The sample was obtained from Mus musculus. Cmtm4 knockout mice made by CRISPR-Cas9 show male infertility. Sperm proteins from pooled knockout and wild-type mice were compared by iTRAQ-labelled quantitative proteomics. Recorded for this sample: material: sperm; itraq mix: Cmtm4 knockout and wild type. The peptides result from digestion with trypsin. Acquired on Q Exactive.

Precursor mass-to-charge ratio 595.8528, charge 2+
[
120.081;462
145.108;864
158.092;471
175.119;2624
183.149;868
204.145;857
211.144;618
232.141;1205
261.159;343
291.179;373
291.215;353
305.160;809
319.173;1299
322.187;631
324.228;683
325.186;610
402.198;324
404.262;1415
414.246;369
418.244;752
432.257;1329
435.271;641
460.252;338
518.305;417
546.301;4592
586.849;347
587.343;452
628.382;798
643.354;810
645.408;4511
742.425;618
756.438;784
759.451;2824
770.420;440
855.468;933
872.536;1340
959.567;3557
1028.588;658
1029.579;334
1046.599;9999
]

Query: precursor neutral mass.
1189.691 Da, the result of (m/z minus 1.00728) times 2.

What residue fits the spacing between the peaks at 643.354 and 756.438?
They sit 113.084 apart, and that matches leucine or isoleucine (L/I) (residue mass 113.084).

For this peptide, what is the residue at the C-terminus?
Arginine (R)

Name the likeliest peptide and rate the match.
[+144.1021]-SSLNPILFR, probability 0.99

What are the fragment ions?
546.301: b4
645.408: y5
959.567: y8
759.451: y6
175.119: y1
404.262: a3
872.536: y7
432.257: b3
319.173: b2
232.141: b1
183.149: internal PI-28
145.108: intact tag
204.145: a1
643.354: b5
305.160: y2-17
628.382: y5-17
756.438: b6
418.244: y3-17
324.228: internal PIL
435.271: y3
322.187: y2
742.425: y6-17
211.144: internal PI
325.186: internal LNP
158.092: y1-17
120.081: Imm-F
587.343: p-17^2
518.305: a4
291.179: a2
414.246: b3-18
586.849: p-18^2
261.159: internal LF

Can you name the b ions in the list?
b1, b2, b3, b4, b5 and b6.

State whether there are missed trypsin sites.
No missed sites.

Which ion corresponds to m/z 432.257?
For m/z 432.257, the assignment is b3: the first 3 residues (SSL), charge 1+.